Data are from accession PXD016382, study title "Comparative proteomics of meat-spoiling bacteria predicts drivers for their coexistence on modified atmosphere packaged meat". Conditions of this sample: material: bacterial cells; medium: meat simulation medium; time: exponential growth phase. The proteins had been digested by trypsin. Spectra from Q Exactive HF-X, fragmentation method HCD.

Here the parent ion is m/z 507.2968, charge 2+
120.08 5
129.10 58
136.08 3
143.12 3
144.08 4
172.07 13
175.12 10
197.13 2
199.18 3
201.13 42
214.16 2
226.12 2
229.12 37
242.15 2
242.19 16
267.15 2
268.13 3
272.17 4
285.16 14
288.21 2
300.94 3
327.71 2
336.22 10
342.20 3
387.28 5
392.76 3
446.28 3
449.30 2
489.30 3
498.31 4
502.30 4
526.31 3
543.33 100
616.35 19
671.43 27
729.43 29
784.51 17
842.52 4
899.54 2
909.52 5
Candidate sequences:
* NGLLNDVLR 99%
Calculated monoisotopic mass: 1012.5665 Da
Error: +12.3 ppm
Share of listed intensity explained: 24%
Backbone bonds with an ion: 8 of 8
Annotation:
  175.12 y1
  288.21 y2
  387.28 y3
  502.30 y4
  616.35 y5
  729.43 y6
  842.52 y7
  899.54 y8
  172.07 b2
  285.16 b3
  267.15 b3-H2O
  268.13 b3-NH3
  144.08 a2